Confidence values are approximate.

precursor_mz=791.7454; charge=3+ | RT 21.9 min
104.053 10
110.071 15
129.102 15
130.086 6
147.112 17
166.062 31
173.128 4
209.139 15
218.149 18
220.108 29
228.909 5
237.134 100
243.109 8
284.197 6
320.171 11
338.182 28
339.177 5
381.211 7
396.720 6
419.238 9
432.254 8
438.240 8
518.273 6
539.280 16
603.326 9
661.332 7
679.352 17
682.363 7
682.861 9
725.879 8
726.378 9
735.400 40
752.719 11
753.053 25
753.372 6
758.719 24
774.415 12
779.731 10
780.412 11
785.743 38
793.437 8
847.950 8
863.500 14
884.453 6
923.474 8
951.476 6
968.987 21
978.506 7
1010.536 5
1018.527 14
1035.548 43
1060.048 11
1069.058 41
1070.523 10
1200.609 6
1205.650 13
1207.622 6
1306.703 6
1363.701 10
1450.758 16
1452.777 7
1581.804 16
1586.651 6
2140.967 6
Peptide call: VHTVGNAIMSGTGIGDKPVTGYAK
Probability: 99%
Modified residues: none
Error: -0.6 ppm
Matched intensity: 77%
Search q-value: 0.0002
Observed mass: 2372.214 Da
Ions assigned: 237.134 (b2); 1035.548 (y10); 1069.058 (y22 2+); 735.400 (y7); 785.743 (p-H2O 3+); 338.182 (b3); 758.719 (y23 3+); 968.987 (y20 2+); 218.149 (y2); 147.112 (y1); 679.352 (b7); 1581.804 (y16); 1450.758 (y15); 539.280 (y5); 209.139 (a2); 129.102 (y1-H2O); 110.071 (H immonium); 863.500 (y8); 1018.527 (y21 2+); 1205.650 (y12); 774.415 (b8-H2O); 320.171 (b3-H2O); 1060.048 (y22-H2O 2+); 1363.701 (y14); 104.053 (M immonium); 726.378 (y15 2+ 13C); 603.326 (y12 2+); 682.861 (y14 2+ 13C); 419.238 (b4-H2O); 243.109 (int. GNA); 438.240 (y4); 432.254 (y8 2+); 847.950 (y17 2+); 725.879 (y15 2+); 923.474 (b9); 381.211 (y3); 682.363 (y14 2+); 661.332 (b7-H2O); 396.720 (b8 2+); 1306.703 (y13); 518.273 (y10 2+); 130.086 (y1-NH3)

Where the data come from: Sampled organism(s): Eubacterium maltosivorans. The sample: material: cells; medium: basal medium with 2.5 g/L peptone and 2.5 g/L yeast extract; time: late exponential phase. Proteolysis was carried out with trypsin. Precursors were fragmented using HCD; instrument: Orbitrap Exploris 480.